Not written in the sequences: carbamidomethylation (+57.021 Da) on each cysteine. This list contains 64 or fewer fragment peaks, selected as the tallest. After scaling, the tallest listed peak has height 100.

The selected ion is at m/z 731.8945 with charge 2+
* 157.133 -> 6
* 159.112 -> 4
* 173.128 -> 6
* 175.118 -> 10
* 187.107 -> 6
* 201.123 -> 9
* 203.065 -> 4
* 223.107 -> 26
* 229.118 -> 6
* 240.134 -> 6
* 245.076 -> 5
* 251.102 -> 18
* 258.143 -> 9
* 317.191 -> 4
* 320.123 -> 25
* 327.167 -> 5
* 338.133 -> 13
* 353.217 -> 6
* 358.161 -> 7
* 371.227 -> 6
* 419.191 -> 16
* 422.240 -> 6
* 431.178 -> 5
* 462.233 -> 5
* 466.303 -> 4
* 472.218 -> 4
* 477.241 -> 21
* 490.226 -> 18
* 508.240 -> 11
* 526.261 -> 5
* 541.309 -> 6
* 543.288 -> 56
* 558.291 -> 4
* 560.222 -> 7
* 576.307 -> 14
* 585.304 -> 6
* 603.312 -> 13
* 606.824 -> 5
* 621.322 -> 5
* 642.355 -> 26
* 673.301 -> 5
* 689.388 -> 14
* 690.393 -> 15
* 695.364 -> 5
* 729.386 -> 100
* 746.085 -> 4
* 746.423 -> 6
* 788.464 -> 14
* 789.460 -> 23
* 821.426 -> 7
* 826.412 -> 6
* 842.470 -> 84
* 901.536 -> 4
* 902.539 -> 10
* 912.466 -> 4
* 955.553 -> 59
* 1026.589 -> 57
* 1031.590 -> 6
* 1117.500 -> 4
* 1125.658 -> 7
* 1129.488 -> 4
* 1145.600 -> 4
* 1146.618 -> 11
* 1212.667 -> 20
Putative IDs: {"SYSVALLSVPEAAR": "99%"}
Modifications: none
Chemical formula: C65H107N17O21
Calculated mass: 1461.7827 Da
Mass error: -5.7 ppm
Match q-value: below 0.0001
Neutral mass: 1461.774 Da
What each peak is:
mz,ion
159.11,int(SV-CO)
173.13,int(LS-CO)
175.12,y1
187.11,int(SV)
201.12,int(LS)
223.11,a2
240.13,int(SVA-H2O)
251.10,b2
258.14,int(SVA)
317.19,y3
320.12,b3-H2O
338.13,b3
371.23,int(SVAL)
419.19,b4-H2O
490.23,b5-H2O
508.24,b5
526.26,y5-NH3
543.29,y5
603.31,b6-H2O
621.32,b6
642.36,y6
729.39,y7
842.47,y8
955.55,y9
1026.59,y10
1125.66,y11
Apparently also in the isolation window: SDIDEIVLVGGSTR/2 at m/z 730.88, with b2 203.07, b4 431.18, y5 477.24, y6 576.31, b6 673.30, y7 689.39, y8 788.46

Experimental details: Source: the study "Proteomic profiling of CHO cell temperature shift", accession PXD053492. Source organism: Cricetulus griseus. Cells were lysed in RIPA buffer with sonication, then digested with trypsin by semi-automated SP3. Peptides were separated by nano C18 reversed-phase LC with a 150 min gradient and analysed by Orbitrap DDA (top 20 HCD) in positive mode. Sample conditions: strain: CHO-K1 (monoclonal antibody producing); material: cells; medium: SFM-II; treatment: temperature shift to 31 °C. Digestion was done with trypsin. Mass spectrometer Orbitrap Eclipse, fragmentation HCD.